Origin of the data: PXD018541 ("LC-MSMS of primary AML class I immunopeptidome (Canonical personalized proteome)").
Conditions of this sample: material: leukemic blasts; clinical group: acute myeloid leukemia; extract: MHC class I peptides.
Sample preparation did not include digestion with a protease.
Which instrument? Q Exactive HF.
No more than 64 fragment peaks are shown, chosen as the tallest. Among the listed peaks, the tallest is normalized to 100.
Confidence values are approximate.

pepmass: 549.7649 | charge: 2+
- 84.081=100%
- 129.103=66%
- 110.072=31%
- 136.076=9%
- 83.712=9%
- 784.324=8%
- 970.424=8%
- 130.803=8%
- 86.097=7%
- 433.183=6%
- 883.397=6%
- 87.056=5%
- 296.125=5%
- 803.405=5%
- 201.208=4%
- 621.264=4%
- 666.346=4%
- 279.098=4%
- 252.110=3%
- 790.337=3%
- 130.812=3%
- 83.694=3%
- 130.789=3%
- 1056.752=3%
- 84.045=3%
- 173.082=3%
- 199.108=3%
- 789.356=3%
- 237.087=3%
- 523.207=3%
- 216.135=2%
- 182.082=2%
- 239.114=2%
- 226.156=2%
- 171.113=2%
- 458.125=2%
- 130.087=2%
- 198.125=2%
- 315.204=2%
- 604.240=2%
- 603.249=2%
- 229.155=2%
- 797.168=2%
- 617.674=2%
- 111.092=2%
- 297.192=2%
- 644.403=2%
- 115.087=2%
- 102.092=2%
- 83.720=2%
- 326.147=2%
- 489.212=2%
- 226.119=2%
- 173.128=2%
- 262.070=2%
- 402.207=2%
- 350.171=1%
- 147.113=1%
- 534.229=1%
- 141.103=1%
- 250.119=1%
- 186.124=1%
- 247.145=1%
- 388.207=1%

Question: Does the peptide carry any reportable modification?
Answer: No modifications to list.

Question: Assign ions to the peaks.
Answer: y1 +Y 182.082; y2 +N 296.125; y3 +H 433.183; y4 +T 534.229; y5 +S 621.264; y6 +Y 784.324; y7 +V 883.397; y8 +S 970.424; b2 +KS 216.135; b3 +V 315.204; b6 +YST 666.346; b7 +H 803.405; b7++ 402.207; y2-NH3 279.098; y5-H2O 603.249; y5-NH3 604.240; b2-H2O 198.125; b2-NH3 199.108; b3-H2O 297.192; internal STH 326.147; internal SVY 350.171; internal YSTH 489.212; Imm-K-NH3 84.081; Imm-N 87.056; Imm-H 110.072; Imm-Y 136.076

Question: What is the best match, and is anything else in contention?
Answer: KSVYSTHNY (prob. 99%)

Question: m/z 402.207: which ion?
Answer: m/z: 402.207 | Ion: b7++ | Description: the first 7 residues (KSVYSTH), charge 2+